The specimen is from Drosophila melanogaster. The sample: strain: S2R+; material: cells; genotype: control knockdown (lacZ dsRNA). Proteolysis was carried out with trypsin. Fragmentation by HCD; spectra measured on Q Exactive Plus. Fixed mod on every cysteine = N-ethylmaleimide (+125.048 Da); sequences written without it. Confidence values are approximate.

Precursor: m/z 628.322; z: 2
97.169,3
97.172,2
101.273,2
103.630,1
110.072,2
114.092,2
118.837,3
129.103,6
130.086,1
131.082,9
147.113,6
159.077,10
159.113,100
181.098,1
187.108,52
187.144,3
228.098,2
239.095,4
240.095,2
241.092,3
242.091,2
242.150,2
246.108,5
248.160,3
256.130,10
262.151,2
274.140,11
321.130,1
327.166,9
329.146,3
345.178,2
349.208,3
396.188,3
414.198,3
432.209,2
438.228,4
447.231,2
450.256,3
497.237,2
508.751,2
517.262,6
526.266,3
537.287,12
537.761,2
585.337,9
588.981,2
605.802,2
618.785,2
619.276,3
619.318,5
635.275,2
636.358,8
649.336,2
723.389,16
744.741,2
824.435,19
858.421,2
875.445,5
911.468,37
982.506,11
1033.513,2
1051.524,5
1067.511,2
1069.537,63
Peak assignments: 147.11 [y1]; 248.16 [y2]; 349.21 [y3]; 450.26 [y4]; 537.29 [y5]; 636.36 [y6]; 723.39 [y7]; 824.44 [y8]; 911.47 [y9]; 982.51 [y10]; 1069.54 [y11]; 187.11 [b2]; 274.14 [b3]; 345.18 [b4]; 432.21 [b5]; 129.10 [y1-H2O]; 130.09 [y1-NH3]; 447.23 [y9-H2O²⁺]; 1051.52 [y11-H2O]; 526.27 [y11-H2O²⁺]; 256.13 [b3-H2O]; 327.17 [b4-H2O]; 414.20 [b5-H2O]; 159.11 [a2]; 619.32 [precursor-H2O²⁺]; 131.08 [int(SA-CO)]; 159.08 [int(SA)]; 228.10 [int(SAS-H2O)]; 246.11 [int(SAS)]
Proposed sequence: SVSASTSVSTTTK (confidence 99%)
Elemental formula: C50H90N14O23
Backbone bonds with an ion: 11 of 12
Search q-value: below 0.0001
Measured neutral mass: 1254.629 Da
Order not shown by the fragments: S1-V2